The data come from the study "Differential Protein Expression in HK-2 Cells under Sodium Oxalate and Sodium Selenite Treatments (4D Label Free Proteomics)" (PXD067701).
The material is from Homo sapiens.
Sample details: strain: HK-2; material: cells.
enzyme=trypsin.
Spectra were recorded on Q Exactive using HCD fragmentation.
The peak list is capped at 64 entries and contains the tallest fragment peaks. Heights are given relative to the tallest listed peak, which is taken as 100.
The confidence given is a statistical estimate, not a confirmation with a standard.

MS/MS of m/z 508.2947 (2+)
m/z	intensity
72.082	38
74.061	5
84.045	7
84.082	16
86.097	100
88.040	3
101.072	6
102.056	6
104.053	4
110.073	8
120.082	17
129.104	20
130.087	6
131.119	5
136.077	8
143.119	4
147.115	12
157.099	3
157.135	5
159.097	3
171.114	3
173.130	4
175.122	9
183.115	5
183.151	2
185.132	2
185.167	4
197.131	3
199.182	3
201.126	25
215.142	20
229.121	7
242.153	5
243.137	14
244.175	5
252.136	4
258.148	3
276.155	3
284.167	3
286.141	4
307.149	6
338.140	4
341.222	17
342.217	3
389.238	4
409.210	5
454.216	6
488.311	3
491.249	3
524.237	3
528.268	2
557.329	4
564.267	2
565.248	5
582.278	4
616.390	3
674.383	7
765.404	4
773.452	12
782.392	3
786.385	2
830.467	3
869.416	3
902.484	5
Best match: LEVADVLEK (confidence 0.99)
Mods: none
Precursor mass error: +14.9 ppm
Share of listed intensity explained: 62%
Backbone bonds with an ion: 7 of 8
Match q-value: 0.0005
From protein: GrpE protein homolog 1, mitochondrial (GRPEL1, Q9HAV7)
Residues: 112-120
Organism: Homo sapiens
Precursor neutral mass: 1014.575 Da
Termini: one end was not made by the enzyme
Order not fixed by the main ion series: A4-D5
Fragment matches: L/I immonium = 86.097 | V immonium = 72.082 | int. EV-CO = 201.126 | a2 = 215.142 | y1-H2O = 129.104 | K-NH3 immonium = 84.082 | b2 = 243.137 | y1 = 147.115 | y7 = 773.452 | y6 = 674.383 | int. EV = 229.121 | E-H2O immonium = 84.045 | y1-NH3 = 130.087 | E immonium = 102.056 | y8 = 902.484 | int. VAD = 286.141 | int. VA-CO = 143.119 | y3 = 389.238 | y2 = 276.155 | D immonium = 88.040 | int. VA = 171.114 | y2-H2O = 258.148 | y4 = 488.311 | b5 = 528.268